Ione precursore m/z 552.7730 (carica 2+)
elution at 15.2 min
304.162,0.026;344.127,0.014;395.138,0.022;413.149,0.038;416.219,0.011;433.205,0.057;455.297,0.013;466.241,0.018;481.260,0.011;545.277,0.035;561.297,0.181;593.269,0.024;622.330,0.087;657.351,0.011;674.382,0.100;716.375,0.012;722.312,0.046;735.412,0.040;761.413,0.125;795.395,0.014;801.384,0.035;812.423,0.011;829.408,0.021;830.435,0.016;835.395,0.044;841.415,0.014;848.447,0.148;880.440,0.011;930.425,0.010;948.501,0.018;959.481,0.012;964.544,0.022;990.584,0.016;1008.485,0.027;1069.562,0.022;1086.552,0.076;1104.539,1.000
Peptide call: C(pyrocam)LSSLKEER, leaning, 75% or anything else, doubtful, 25%
Observed mass: 1103.531 Da
What each peak is:
304.162,0.026 "y2";344.127,0.014 "b3";395.138,0.022 "?";413.149,0.038 "b4-H2O";416.219,0.011 "y7-NH3++";433.205,0.057 "y3";455.297,0.013 "?";466.241,0.018 "?";481.260,0.011 "?";545.277,0.035 "?";561.297,0.181 "y4";593.269,0.024 "?";622.330,0.087 "?";657.351,0.011 "y5-NH3";674.382,0.100 "y5";716.375,0.012 "?";722.312,0.046 "?";735.412,0.040 "?";761.413,0.125 "y6";795.395,0.014 "?";801.384,0.035 "b7";812.423,0.011 "?";829.408,0.021 "?";830.435,0.016 "y7-H2O";835.395,0.044 "?";841.415,0.014 "?";848.447,0.148 "y7";880.440,0.011 "?";930.425,0.010 "b8";948.501,0.018 "?";959.481,0.012 "?";964.544,0.022 "?";990.584,0.016 "?";1008.485,0.027 "?";1069.562,0.022 "?";1086.552,0.076 "?";1104.539,1.000 "p"

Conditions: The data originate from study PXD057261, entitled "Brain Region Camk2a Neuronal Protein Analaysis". Taxon: Mus musculus. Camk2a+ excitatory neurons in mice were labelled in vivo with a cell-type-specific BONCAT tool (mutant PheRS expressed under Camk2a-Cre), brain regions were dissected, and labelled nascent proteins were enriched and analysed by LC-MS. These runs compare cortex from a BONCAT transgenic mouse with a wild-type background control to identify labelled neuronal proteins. Enzyme used for proteolysis: trypsin. Data acquired on timsTOF Pro.